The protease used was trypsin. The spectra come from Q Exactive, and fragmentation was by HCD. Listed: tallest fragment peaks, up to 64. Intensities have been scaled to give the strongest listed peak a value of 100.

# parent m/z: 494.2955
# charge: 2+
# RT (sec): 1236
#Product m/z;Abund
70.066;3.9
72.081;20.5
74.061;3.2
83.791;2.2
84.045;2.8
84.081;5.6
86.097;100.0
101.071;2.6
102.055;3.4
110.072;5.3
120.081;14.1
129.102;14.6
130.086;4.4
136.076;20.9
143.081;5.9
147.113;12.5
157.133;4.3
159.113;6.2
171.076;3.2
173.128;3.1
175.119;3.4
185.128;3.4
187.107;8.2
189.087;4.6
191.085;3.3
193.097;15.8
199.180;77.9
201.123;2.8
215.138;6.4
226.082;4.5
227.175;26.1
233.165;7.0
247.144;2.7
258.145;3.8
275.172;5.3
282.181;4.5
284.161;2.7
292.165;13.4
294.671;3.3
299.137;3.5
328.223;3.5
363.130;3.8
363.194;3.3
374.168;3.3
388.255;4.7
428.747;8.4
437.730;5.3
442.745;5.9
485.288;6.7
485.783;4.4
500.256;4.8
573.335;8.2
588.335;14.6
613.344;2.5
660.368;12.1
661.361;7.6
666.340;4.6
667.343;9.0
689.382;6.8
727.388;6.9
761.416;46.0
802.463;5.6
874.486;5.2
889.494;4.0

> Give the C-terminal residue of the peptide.
The residue is lysine (K).

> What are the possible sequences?
LLTSGQLQK (confident)

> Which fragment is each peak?
74.06 [Imm-T]; 84.05 [Imm-Q-NH3]; 84.08 [Imm-K-NH3]; 86.10 [Imm-L/I]; 101.07 [Imm-Q]; 129.10 [y1-H2O]; 130.09 [y1-NH3]; 147.11 [y1]; 171.08 [int TS-H2O]; 189.09 [int TS]; 199.18 [a2]; 215.14 [int LT]; 227.18 [b2]; 258.15 [y2-NH3]; 275.17 [y2]; 328.22 [b3]; 374.17 [int TSGQ]; 388.26 [y3]; 428.75 [y8-H2O^2]; 485.29 [precursor-H2O^2]; 485.78 [precursor-NH3^2]; 573.34 [y5]; 660.37 [y6]; 761.42 [y7]

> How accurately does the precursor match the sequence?
The computed m/z is 494.2953; the error is therefore +0.4 ppm.

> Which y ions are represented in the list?
y1, y2, y3, y5, y6 and y7.

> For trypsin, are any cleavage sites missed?
Missed cleavages: none.